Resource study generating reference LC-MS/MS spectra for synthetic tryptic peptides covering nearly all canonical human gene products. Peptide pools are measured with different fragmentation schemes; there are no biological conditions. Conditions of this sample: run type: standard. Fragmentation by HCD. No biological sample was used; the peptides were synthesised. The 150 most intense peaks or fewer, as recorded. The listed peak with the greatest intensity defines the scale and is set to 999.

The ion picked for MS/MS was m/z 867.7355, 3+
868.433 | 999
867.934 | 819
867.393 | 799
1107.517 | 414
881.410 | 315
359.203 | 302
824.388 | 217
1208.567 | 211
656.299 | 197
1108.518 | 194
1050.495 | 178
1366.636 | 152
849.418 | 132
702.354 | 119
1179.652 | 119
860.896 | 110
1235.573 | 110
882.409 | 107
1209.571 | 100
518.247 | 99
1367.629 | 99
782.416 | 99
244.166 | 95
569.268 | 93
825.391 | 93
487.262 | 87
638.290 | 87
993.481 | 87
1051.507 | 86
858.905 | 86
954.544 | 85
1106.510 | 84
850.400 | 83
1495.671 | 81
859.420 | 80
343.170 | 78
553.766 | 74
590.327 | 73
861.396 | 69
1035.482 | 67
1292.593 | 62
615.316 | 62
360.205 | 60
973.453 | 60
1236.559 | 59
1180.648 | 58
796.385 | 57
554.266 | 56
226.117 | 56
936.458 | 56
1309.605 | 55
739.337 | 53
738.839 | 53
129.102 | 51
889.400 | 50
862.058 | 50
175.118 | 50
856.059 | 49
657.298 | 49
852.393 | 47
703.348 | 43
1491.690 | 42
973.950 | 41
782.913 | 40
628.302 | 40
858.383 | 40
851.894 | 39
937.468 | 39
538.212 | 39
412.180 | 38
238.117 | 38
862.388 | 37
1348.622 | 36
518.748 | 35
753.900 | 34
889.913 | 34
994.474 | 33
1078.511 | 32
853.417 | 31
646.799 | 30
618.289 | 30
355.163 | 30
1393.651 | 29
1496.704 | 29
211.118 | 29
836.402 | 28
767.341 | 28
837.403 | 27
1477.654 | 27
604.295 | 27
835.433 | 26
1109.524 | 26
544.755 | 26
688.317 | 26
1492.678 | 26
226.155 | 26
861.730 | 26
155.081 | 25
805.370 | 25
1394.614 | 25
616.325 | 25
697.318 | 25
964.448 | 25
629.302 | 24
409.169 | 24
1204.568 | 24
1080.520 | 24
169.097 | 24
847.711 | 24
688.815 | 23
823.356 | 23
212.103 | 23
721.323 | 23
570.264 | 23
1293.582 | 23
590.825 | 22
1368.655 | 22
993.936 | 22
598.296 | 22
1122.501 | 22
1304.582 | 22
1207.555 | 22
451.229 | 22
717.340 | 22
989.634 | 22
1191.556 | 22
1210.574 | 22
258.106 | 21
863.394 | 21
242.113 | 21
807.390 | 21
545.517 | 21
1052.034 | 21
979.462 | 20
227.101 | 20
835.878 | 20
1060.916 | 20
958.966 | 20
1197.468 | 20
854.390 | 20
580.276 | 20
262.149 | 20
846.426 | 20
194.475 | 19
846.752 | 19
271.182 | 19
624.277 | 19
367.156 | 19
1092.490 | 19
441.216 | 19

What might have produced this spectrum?
ARDPESPAGPGAEGTTGGGSFSQQPSR - 0.99

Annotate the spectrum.
175.118: y1 | 262.149: y2 | 359.203: y3 | 487.262: y4 | 615.316: y5 | 702.354: y6 | 849.418: y7 | 936.458: y8 | 993.481: y9 | 1050.495: y10 | 1107.517: y11 | 1208.567: y12 | 1309.605: y13 | 1366.636: y14 | 1495.671: y15 | 860.896: y18(2+) | 889.400: y19(2+) | 973.453: y21(2+) | 343.170: b3 | 569.268: b5 | 656.299: b6 | 824.388: b8 | 881.410: b9 | 441.216: b9(2+) | 1035.482: b11 | 518.247: b11(2+) | 1106.510: b12 | 553.766: b12(2+) | 1235.573: b13 | 618.289: b13(2+) | 1292.593: b14 | 646.799: b14(2+) | 1393.651: b15 | 697.318: b15(2+) | 993.936: b22(2+) | 598.296: y5-NH3 | 1191.556: y12-NH3 | 1348.622: y14-H2O | 851.894: y18-H2O(2+) | 852.393: y18-NH3(2+) | 964.448: y21-H2O(2+) | 211.118: b2-NH3 | 212.103: b4-NH3(2+) | 638.290: b6-H2O | 544.755: b12-H2O(2+) | 688.317: b15-H2O(2+) | 1477.654: b16-NH3 | 738.839: b16-H2O(2+) | 739.337: b16-NH3(2+) | 767.341: b17-H2O(2+) | 628.302: a6 | 853.417: a9 | 862.058: parent-NH3(3+) | 155.081: internal GP | 169.097: internal PA | 226.117: internal QP | 227.101: internal PE | 258.106: internal GAE | 355.163: internal PGAE | 412.180: internal PGAEG | 451.229: internal PAGPGA | 360.205: y3 M+1 | 518.748: b11(2+) M+1 | 554.266: b12(2+) M+1 | 616.325: y5 M+1 | 629.302: a6 M+1 | 657.298: b6 M+1 | 688.815: b15-H2O(2+) M+1 | 825.391: b8 M+1 | 861.396: y18(2+) M+1 | 862.388: parent-NH3(3+) M+1 | 882.409: b9 M+1 | 937.468: y8 M+1 | 973.950: y21(2+) M+1 | 1051.507: y10 M+1 | 1108.518: y11 M+1 | 1109.524: y11 M+2 | 1209.571: y12 M+1 | 1210.574: y12 M+2 | 1367.629: y14 M+1

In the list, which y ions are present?
y1, y2, y3, y4, y5, y6, y7, y8, y9, y10, y11, y12, y13, y14, y15, y18, y19 and y21.

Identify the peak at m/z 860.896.
What appears at m/z 860.896 is y18(2+), namely the last 18 residues (PGAEGTTGGGSFSQQPSR), charge 2+.

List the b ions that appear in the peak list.
b3, b5, b6, b8, b9, b11, b12, b13, b14, b15 and b22.